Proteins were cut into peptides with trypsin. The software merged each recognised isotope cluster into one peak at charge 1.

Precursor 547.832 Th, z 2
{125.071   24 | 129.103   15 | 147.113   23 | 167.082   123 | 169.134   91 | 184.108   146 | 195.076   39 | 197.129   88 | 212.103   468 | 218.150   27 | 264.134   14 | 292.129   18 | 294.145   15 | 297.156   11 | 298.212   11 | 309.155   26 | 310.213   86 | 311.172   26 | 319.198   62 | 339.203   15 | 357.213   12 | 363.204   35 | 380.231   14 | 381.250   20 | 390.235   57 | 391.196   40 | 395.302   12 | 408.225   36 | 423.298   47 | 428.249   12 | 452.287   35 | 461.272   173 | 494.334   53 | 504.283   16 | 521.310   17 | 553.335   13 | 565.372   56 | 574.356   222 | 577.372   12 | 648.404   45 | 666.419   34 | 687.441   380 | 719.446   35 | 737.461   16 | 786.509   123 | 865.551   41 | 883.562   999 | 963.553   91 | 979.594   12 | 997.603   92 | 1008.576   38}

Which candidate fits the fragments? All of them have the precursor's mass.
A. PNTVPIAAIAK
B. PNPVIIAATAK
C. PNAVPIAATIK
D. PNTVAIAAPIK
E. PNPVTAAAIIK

B. Matched fragment ions of the b and y series: 5 for A, 14 for B, 4 for C, 4 for D and 8 for E.

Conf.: very high, 99%
Marked peaks: {"129.103": "y1-H2O", "147.113": "y1", "169.134": "int PV-CO", "184.108": "a2", "195.076": "b2-NH3", "197.129": "int PV", "212.103": "b2", "218.150": "y2", "292.129": "b3-NH3", "298.212": "int IIA", "309.155": "b3", "310.213": "int PVI", "311.172": "int NPV", "319.198": "y3", "357.213": "int IAAT", "380.231": "a4", "390.235": "y4", "391.196": "b4-NH3", "408.225": "b4", "423.298": "int PVII", "461.272": "y5", "494.334": "int PVIIA", "504.283": "b5-NH3", "521.310": "b5", "565.372": "int PVIIAA", "574.356": "y6", "687.441": "y7", "786.509": "y8", "865.551": "y9-H2O", "883.562": "y9", "979.594": "y10-H2O", "997.603": "y10"}